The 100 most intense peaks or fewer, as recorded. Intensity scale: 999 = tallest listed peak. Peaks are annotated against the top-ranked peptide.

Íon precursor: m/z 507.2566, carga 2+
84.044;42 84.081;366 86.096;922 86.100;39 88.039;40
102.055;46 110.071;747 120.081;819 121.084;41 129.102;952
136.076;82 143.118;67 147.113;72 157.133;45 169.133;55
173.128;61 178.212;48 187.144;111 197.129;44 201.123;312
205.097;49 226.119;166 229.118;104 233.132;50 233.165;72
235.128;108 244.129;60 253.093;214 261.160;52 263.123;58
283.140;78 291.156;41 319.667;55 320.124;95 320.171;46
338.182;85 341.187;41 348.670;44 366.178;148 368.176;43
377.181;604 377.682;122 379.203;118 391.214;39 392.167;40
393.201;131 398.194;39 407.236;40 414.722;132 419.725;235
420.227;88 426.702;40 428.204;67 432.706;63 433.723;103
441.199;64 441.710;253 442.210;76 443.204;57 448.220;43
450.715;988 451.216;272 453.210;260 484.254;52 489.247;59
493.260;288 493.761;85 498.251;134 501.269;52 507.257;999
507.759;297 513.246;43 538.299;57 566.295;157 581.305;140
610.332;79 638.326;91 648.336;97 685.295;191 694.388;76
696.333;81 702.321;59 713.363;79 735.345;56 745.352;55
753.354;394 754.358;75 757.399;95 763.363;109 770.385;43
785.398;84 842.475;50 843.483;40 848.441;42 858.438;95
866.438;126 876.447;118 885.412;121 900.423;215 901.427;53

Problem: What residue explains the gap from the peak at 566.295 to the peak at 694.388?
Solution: The peaks are 128.093 apart, matching lysine (K) with residue mass 128.095.

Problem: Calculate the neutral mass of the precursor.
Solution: It is 1012.499 Da, since (m/z − 1.00728) × 2 gives that value.

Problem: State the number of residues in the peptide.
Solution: Residues: 9.

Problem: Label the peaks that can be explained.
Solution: 84.081 = immonium K-NH3; 120.081 = immonium F; 121.084 = immonium F M+1; 233.132 = y4^2+; 244.129 = y2-NH3; 261.160 = y2; 320.124 = b3; 348.670 = b6^2+; 368.176 = b7-H2O^2+; 377.181 = b7^2+; 377.682 = b7^2+ M+1; 420.227 = a4; 433.723 = y8^2+; 448.220 = b4; 498.251 = precursor-H2O^2+; 507.257 = precursor^2+; 507.759 = precursor^2+ M+1; 566.295 = y5; 694.388 = y6; 696.333 = b6; 735.345 = b7-H2O; 753.354 = b7; 754.358 = b7 M+1; 848.441 = y8-H2O; 866.438 = y8

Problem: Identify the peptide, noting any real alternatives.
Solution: FN[Deamidated]GKTFGKN
Estimated confidence: 95%
Not ruled out: none

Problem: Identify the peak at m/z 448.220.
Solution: Identity of m/z 448.220: b4 - the first 4 residues (FNGK), charge 1+.